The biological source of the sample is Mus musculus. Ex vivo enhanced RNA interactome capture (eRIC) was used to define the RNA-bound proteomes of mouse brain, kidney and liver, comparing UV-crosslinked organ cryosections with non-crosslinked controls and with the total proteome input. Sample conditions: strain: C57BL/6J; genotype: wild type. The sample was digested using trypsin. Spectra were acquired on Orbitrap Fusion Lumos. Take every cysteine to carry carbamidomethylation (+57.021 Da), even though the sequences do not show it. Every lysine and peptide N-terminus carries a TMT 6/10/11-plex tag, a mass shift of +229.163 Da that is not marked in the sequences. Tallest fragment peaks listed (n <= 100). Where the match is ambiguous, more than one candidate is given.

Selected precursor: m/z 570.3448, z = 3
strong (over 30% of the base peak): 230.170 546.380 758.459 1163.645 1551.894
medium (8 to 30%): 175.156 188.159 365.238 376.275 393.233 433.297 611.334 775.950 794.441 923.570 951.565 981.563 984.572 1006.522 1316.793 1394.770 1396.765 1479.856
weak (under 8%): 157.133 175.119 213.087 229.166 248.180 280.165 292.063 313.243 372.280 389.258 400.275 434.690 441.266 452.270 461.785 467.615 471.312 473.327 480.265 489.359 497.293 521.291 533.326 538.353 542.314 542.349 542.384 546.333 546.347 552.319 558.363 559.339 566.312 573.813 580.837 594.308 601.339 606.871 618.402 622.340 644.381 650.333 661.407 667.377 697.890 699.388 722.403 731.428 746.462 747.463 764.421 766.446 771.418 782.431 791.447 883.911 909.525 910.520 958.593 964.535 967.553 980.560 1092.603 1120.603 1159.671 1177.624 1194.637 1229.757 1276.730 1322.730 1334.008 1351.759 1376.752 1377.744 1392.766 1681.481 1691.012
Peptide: YSNKPDLGK
Confidence: 99%
Modifications: only the fixed ones
Calculated monoisotopic mass: 1708.0128 Da
Matched intensity: 51%
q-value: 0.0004
Organism: Mus musculus
What each peak is: {"cleaved tag": 230.170, "a1": 365.238, "y1": 376.275, "b1": 393.233, "y2": 433.297, "a2": 452.270, "b2": 480.265, "y3": 546.380, "y6(2+)": 558.363, "internal SNK": 559.339, "a3": 566.312, "b6-17(2+)": 573.813, "b3": 594.308, "y7-17(2+)": 606.871, "y4-17": 644.381, "y4": 661.407, "b8(2+)": 667.377, "y5": 758.459, "a4": 923.570, "b4": 951.565, "b6": 1163.645, "y7": 1229.757, "b7": 1276.730, "y8": 1316.793}